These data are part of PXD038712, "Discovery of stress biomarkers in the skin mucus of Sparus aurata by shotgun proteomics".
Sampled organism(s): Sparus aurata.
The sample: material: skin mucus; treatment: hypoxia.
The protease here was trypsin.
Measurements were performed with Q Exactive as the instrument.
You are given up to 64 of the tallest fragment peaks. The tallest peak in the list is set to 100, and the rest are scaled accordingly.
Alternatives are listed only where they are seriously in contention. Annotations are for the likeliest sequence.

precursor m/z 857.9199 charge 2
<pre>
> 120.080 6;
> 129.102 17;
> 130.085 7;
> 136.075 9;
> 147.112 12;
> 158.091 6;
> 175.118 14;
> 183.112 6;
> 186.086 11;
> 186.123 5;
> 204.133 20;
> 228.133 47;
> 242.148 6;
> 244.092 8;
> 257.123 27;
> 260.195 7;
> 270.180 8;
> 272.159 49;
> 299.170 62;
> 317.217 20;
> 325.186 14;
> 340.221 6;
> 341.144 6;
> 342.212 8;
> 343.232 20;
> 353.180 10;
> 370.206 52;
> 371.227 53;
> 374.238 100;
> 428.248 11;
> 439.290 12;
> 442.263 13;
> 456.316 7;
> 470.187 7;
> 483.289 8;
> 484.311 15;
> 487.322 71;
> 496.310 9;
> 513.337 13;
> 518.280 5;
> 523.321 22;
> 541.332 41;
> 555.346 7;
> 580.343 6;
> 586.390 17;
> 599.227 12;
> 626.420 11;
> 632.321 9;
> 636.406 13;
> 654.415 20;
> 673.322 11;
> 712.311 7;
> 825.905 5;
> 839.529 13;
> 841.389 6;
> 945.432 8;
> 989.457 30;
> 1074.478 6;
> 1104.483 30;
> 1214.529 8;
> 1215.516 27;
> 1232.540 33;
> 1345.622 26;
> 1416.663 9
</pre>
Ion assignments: y1 +K (147.112), y2 +I (260.195), y4 +EE (518.280), y5 +N (632.321), y8 +MPE (989.457), y9 +D (1104.483), y10 +Q (1232.540), y11 +I (1345.622), y11^2 (673.322), y12 +A (1416.663), b2 +IN (228.133), b3 +A (299.170), b4 +A (370.206), b5 +I (483.289), y1-H2O (129.102), y1-NH3 (130.085), y3-H2O (371.227), y7-NH3 (841.389), y10-H2O (1214.529), y10-NH3 (1215.516), b4-NH3 (353.180), a4 (342.212), int. NAA (257.123), int. PEN (341.144), int. PENE (470.187), int. PENEE (599.227), int. PENEEI (712.311)
Suggested sequence: INAAIQDMPENEEIK
Chance of being right: 99%
Other contenders: none in contention
Calculated monoisotopic mass: 1713.8244 Da; Intensity explained: 46%; Backbone bonds with an ion: 10 of 14; Organism: Sparus aurata; Measured neutral mass: 1713.825 Da; Stretches of unproven order: I1-N2, M8-E10